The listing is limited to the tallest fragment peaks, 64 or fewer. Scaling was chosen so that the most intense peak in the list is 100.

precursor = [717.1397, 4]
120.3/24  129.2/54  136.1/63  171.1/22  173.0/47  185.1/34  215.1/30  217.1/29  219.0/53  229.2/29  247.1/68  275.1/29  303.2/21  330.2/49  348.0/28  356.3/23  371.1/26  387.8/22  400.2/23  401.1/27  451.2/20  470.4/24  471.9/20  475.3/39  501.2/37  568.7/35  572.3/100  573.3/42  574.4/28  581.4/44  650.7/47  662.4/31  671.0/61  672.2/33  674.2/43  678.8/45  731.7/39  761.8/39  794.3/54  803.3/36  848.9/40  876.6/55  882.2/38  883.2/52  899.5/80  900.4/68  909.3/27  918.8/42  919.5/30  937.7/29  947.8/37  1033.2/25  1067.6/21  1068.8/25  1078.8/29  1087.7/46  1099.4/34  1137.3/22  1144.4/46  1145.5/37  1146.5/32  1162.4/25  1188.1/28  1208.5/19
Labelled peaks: 120.3 is immonium F; 219.0 is a2+; 229.2 is b2-H2O+; 247.1 is b2+; 275.1 is y2+; 348.0 is b3+; 371.1 is y3-NH3+; 401.1 is b4-H2O+; 501.2 is y4+; 572.3 is y5+; 573.3 is y5+ iso1; 899.5 is y8+; 1087.7 is y20++; 1099.4 is y10+; 1137.3 is y21++
Ranked matches: {"VFTASSVPTENHITPGQSIDLVALLQK": "90%"}
Modifications: none; Explained intensity: 27%; Bond coverage: 9 of 26; Measured neutral mass: 2864.530 Da; Residues whose order the peaks leave open: V1-F2, A4-S6, P8-Q17, S18-I19, D20-V22, Q26-K27

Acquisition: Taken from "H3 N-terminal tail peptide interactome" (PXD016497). Sample origin: Xenopus laevis. Experimental condition: material: egg extract; extract: biotinylated H3.3 N-terminal tail peptide pull-down, streptavidin beads. Digested with trypsin. The fragmentation method was HCD, and the measurements were made on Orbitrap Fusion. Fragments were measured at unit resolution, so match them within 0.5 m/z.